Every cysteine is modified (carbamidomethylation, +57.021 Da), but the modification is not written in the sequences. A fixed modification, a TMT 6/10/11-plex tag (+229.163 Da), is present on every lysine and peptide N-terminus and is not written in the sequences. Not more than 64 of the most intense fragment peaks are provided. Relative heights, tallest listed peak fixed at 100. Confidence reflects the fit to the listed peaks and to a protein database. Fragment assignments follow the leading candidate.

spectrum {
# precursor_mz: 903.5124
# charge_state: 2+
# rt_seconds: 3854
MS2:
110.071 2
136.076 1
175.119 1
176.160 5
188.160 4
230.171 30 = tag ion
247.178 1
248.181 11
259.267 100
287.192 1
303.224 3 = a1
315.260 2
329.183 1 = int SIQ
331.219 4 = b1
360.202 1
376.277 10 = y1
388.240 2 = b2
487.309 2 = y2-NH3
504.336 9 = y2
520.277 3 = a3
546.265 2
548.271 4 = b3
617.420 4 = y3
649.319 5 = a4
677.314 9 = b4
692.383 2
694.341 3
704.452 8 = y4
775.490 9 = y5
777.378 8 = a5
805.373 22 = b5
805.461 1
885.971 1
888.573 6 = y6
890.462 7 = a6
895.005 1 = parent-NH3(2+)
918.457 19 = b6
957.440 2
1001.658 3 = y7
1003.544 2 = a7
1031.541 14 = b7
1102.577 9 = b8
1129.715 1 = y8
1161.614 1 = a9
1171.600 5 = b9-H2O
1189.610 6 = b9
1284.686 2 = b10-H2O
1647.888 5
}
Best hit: TGCEQLLASIQK
P(correct): 99%
Also possible: n/a
Mods: only the fixed ones
Theoretical neutral mass: 1805.0123 Da
Intensity explained: 59%
Bond coverage: 11 of 11
Source protein: Low molecular weight protein-tyrosine-phosphatase YfkJ (yfkJ, O35016)
Residues: 141-152
Organism: Bacillus subtilis
Observed mass: 1805.010 Da

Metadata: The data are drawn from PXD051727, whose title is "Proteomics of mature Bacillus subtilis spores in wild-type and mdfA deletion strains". The sample analysed here came from Bacillus subtilis PY79. The sample: strain: PY79; material: mature spores; extract: high pH reversed-phase peptide fraction; fraction: 5. Digest: trypsin. MS used: Orbitrap Fusion.